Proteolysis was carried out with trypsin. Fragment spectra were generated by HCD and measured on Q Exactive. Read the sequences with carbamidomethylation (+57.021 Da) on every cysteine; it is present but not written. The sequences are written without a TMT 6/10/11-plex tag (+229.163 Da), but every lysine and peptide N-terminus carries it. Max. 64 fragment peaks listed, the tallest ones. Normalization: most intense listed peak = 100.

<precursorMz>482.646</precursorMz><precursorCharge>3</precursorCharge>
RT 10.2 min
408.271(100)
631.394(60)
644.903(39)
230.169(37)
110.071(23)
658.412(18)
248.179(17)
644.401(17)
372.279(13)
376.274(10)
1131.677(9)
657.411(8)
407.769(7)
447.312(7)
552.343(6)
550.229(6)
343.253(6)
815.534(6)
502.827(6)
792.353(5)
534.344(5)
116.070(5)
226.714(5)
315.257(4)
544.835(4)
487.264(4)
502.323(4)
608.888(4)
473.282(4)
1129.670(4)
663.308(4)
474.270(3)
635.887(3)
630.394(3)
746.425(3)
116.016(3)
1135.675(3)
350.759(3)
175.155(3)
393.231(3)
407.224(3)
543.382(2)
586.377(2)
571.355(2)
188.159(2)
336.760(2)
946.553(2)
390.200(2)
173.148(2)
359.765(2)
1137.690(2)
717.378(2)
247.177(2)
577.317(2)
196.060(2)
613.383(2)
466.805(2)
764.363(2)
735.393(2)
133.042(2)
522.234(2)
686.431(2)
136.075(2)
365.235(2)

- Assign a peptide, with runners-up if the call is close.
  IKDPSAK (0.99)

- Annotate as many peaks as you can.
  y1 = 376.274 | y2 = 447.312 | y3 = 534.344 | y4 = 631.394 | y5 = 746.425 | y6^2 = 552.343 | b1 = 343.253 | b2^2 = 350.759 | b3 = 815.534 | b3^2 = 408.271 | y4-H2O = 613.383 | a1 = 315.257 | tag ion = 230.169